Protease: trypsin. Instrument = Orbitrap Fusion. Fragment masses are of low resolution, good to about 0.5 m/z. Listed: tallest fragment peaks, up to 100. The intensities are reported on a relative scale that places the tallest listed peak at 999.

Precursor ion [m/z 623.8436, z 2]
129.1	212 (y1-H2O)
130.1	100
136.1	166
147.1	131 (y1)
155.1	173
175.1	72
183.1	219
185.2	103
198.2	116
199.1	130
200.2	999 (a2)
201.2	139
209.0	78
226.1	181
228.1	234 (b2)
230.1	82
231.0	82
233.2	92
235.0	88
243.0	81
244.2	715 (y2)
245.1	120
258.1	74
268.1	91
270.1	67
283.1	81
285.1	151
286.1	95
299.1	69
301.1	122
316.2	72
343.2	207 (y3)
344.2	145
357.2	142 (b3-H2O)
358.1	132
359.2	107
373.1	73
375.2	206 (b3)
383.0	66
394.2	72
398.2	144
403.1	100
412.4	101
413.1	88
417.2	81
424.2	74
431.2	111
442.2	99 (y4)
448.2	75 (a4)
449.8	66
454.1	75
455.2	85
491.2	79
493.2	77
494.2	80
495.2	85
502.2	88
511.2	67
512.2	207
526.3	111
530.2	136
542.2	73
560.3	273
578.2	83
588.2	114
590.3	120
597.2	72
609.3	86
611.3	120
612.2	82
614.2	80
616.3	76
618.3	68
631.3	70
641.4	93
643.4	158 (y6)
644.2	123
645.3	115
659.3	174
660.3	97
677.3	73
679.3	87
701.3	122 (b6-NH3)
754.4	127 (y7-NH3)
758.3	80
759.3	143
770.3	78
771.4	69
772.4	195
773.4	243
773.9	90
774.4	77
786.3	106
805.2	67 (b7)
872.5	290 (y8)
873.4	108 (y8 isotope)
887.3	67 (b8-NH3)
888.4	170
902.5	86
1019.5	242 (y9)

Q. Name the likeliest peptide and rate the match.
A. NLFTQNSVVPK, almost certain, 99%

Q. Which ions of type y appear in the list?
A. y1, y2, y3, y4, y6, y8 and y9.

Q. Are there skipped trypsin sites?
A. No.

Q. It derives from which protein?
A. Methyltransferase FkbM family (Tery_2946, Q110G4), residues 7 to 17.

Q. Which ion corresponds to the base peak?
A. m/z 200.2 corresponds to a2, i.e. the first 2 residues (NL), charge 1+, minus CO.